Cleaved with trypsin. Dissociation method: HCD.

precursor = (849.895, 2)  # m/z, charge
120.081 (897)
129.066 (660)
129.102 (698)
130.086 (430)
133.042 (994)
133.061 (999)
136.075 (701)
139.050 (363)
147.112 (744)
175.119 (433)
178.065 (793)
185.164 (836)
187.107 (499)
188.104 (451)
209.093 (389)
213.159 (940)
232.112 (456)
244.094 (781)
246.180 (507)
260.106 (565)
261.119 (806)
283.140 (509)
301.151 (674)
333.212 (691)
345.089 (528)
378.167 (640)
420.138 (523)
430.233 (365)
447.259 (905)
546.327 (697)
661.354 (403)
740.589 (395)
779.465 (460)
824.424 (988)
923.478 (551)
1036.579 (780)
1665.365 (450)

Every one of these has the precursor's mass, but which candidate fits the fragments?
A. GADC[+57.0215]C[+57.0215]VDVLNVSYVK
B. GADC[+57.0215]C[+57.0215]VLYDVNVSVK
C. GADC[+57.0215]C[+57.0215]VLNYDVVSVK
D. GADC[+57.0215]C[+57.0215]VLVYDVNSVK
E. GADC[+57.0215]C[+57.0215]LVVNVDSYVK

Choice D, GADC[+57.0215]C[+57.0215]VLVYDVNSVK. Matches (b and y ions) = 5 for A, 8 for B, 7 for C, 11 for D and 6 for E.

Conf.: confident, 99%
Fragment assignments:
133.042 immonium C(cam)
824.424 y7+
447.259 y4+
244.094 b3+
1036.579 y9+
147.112 y1+
136.075 immonium Y
129.102 y1-H2O+
546.327 y5+
333.212 y3+
301.151 int VNS
129.066 b2+
378.167 int VYD
923.478 y8+
420.138 int C[+57.0215]C[+57.0215]V
283.140 int VNS-H2O
246.180 y2+
130.086 y1-NH3+
661.354 y6+
430.233 y4-NH3+